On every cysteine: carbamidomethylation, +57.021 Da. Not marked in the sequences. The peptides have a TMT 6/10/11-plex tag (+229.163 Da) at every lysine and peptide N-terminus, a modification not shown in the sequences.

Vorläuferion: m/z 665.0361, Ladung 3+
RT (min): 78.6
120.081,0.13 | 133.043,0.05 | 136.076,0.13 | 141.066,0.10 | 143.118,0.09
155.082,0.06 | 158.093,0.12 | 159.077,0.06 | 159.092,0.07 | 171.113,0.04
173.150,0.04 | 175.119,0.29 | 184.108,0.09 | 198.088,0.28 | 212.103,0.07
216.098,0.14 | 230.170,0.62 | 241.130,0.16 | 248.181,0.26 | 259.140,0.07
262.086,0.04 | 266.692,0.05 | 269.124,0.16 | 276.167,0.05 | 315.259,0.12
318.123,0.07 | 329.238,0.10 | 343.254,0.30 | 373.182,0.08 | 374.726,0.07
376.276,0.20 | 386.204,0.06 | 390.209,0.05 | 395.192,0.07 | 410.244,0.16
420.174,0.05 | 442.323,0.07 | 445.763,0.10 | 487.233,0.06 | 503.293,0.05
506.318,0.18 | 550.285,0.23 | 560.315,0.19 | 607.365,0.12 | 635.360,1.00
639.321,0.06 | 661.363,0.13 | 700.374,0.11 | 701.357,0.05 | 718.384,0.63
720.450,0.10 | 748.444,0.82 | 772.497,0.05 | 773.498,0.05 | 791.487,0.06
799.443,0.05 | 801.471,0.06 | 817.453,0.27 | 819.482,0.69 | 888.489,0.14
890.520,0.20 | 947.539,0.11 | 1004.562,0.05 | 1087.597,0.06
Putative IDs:
1. IYELAAGGTAVGTGLNTR 0.99
Modifications: only the fixed ones
Theoretical neutral mass: 1992.0843 Da
Intensity explained: 75%
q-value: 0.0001
Observed mass: 1992.086 Da
Ions assigned: 175.119 [y1], 276.167 [y2], 390.209 [y3], 503.293 [y4], 560.315 [y5], 661.363 [y6], 718.384 [y7], 817.453 [y8], 888.489 [y9], 343.254 [b1], 506.318 [b2], 635.360 [b3], 748.444 [b4], 819.482 [b5], 890.520 [b6], 947.539 [b7], 1004.562 [b8], 158.093 [y1-NH3], 259.140 [y2-NH3], 373.182 [y3-NH3], 700.374 [y7-H2O], 701.357 [y7-NH3], 799.443 [y8-H2O], 801.471 [b5-H2O], 1087.597 [b9-H2O], 315.259 [a1], 607.365 [a3], 720.450 [a4], 791.487 [a5], 141.066 [GT-H2O internal], 143.118 [AV-CO internal], 159.077 [GT internal], 171.113 [AV internal], 198.088 [NT-H2O internal], 216.098 [NT internal], 386.204 [TGLN internal], 136.076 [immonium Y], 230.170 [intact tag]

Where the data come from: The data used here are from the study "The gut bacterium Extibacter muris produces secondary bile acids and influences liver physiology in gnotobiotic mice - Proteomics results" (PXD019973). Origin (species): Mus musculus. Experimental condition: material: liver. The proteins were cleaved with trypsin. Acquired on Q Exactive HF.